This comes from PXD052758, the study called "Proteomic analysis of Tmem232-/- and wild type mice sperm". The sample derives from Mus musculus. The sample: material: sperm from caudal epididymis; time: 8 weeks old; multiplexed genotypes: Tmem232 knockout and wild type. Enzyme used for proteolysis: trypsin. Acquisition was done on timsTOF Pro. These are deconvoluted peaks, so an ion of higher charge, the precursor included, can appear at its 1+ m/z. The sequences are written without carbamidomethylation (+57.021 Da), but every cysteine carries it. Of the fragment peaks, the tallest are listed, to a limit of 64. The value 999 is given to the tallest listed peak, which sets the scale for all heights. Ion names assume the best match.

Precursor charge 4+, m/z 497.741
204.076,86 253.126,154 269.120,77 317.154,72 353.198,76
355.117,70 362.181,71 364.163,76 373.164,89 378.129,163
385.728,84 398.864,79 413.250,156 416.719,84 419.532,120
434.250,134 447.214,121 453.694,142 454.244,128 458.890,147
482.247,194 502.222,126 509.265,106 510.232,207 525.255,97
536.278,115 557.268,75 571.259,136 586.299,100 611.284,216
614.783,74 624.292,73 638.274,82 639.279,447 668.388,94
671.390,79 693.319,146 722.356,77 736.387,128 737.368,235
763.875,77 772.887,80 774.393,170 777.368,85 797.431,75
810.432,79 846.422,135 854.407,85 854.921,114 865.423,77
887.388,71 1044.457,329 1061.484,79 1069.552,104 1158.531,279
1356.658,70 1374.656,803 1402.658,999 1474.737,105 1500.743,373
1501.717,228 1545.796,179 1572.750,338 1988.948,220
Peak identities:
253.126 → y2+
586.299 → y5+
510.232 → b4+
639.279 → b5+
1061.484 → b8+
1158.531 → b9+
1402.658 → b11+
1501.717 → b12+
1572.750 → b13+
364.163 → b3-NH3+
887.388 → b7-H2O+
1044.457 → b8-NH3+
571.259 → b9-NH3++
693.319 → b11-NH3++
353.198 → a3+
482.247 → a4+
611.284 → a5+
1374.656 → a11+
Candidate peptides: {"SRHEEHERPPFVAYPH": "fairly high, 95%"}
Matched intensity: 48%; Bond coverage: 8 of 15; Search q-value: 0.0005; Protein: Cytochrome c oxidase subunit 6A1, mitochondrial (Cox6a1, P43024); Residues the ladder does not order: S1-E4, H6-R8, P10-F11, P15-H16